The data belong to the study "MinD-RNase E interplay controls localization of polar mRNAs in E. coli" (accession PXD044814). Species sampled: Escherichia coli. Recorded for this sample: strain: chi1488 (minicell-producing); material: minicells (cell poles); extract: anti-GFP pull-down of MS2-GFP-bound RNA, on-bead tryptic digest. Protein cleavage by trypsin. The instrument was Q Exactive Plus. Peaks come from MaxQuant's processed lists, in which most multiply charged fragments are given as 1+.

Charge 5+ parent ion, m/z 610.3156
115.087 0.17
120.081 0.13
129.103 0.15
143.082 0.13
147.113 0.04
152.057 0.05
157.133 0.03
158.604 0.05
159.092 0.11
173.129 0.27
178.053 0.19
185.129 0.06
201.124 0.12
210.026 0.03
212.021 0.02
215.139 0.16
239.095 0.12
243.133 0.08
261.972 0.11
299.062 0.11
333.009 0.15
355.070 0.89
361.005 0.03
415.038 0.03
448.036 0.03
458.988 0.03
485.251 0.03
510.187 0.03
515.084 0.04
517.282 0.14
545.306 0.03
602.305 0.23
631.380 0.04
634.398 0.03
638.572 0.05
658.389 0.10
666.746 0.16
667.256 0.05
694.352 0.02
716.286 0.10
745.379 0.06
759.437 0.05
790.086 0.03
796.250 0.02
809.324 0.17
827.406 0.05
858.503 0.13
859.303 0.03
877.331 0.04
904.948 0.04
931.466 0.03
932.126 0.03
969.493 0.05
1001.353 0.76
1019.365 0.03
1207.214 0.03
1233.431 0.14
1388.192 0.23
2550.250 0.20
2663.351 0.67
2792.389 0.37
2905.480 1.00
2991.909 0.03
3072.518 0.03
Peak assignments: 115.087 a2 | 120.081 immonium F | 129.103 y1-H2O | 143.082 b2 | 147.113 y1 | 159.092 immonium W | 904.948 y16²⁺ | 931.466 y24³⁺ | 1388.192 y24-NH3²⁺ | 2550.250 y22 | 2663.351 y23 | 2792.389 y24 | 2905.480 y25
Leading candidate: AALELAEQREKPTWLEVDAGKMEGTFK
Match confidence: low
Observed mass: 3046.542 Da